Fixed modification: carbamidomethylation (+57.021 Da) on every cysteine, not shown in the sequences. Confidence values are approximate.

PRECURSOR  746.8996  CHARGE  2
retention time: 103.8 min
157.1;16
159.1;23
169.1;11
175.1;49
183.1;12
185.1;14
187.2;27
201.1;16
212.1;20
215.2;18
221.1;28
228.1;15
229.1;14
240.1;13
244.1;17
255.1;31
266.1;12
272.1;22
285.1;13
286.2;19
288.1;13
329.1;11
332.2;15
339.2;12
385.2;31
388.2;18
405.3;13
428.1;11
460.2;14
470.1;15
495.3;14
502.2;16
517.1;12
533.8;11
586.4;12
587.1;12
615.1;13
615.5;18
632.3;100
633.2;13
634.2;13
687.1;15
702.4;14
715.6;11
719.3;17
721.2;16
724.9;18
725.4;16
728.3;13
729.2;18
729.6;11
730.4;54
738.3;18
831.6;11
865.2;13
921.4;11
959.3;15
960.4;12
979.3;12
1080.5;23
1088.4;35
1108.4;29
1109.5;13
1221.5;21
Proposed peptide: TFREQFGLELPR, firm
PTMs: none; Precursor error: +0.8 ppm; Source protein: Murein DD-endopeptidase MepS/Murein LD-carboxypeptidase (mepS, P0AFV6); Protein positions: 101-112; Taxon: Escherichia coli; Stretches of unproven order: T1-R3, Q5-L8
Fragment annotation: 175.1 y1+ | 272.1 y2+ | 385.2 y3+ | 959.3 y8+ | 1088.4 y9+ | 979.3 b8+ | 1108.4 b9+ | 1221.5 b10+ | 157.1 y1-H2O+ | 255.1 y2-NH3+ | 388.2 b3-NH3+ | 517.1 b4-NH3+ | 221.1 a2+ | 1080.5 a9+ | 405.3 b3+ or b6++ | 960.4 y8+ isotope | 1109.5 b9+ isotope

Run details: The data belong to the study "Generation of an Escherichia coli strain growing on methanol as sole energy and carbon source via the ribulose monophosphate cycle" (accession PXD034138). organism=Escherichia coli. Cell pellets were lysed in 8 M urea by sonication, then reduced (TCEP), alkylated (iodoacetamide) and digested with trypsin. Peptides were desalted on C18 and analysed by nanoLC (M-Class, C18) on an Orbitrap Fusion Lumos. Recorded for this sample: material: cells. Protein cleavage by trypsin. Measurements were performed with Orbitrap Fusion Lumos as the instrument. Fragment tolerance: 0.5 m/z.